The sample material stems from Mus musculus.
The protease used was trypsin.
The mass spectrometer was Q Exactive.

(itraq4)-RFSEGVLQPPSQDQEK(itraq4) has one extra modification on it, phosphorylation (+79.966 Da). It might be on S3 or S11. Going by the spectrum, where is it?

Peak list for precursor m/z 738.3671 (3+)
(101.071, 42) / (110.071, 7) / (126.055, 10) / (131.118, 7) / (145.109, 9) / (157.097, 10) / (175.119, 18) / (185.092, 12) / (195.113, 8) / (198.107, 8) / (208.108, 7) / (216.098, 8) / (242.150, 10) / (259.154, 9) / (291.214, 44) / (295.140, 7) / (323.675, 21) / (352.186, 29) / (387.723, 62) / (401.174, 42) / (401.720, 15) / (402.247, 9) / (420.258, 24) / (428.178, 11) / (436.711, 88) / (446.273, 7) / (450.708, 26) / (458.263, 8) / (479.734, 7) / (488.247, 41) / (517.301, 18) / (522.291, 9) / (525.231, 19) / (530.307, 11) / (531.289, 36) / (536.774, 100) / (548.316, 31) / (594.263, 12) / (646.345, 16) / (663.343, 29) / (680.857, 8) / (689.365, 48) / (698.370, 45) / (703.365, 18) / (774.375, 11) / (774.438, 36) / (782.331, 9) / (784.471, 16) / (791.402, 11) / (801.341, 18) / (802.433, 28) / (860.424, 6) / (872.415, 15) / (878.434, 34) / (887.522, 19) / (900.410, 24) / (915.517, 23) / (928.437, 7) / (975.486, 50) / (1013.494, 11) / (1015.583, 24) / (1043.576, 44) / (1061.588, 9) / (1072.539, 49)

S3 bears the modification, and the peptide is (itraq4)-RFS(ph)EGVLQPPSQDQEK(itraq4). Localization to S3 is in line with y8 2+ at 536.774, y7 at 975.486 and y8 at 1072.539; localization to S11 is not.

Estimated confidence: 0.99
Interpreted peaks:
* 291.214 = y1
* 420.258 = y2
* 548.316 = y3
* 663.343 = y4
* 791.402 = y5
* 878.434 = y6
* 975.486 = y7
* 488.247 = y7 2+
* 1072.539 = y8
* 536.774 = y8 2+
* 801.341 = b5
* 401.174 = b5 2+
* 900.410 = b6
* 450.708 = b6 2+
* 1013.494 = b7
* 402.247 = y2-H2O
* 530.307 = y3-H2O
* 531.289 = y3-NH3
* 774.375 = y5-NH3
* 860.424 = y6-H2O
* 479.734 = y7-NH3 2+
* 698.370 = y11-NH3 2+
* 517.301 = b3-H3PO4
* 259.154 = b3-H3PO4 2+
* 646.345 = b4-H3PO4
* 323.675 = b4-H3PO4 2+
* 703.365 = b5-H3PO4
* 352.186 = b5-H3PO4 2+
* 802.433 = b6-H3PO4
* 401.720 = b6-H3PO4 2+
* 915.517 = b7-H3PO4
* 458.263 = b7-H3PO4 2+
* 1043.576 = b8-H3PO4
* 522.291 = b8-H3PO4 2+
* 872.415 = a6
* 157.097 = GV internal
* 185.092 = PS internal
* 195.113 = PP internal
* 216.098 = SQ internal
* 242.150 = LQ internal
* 428.178 = PSQD internal
* 525.231 = PPSQD internal
* 101.071 = imm. Q
* 145.109 = whole tag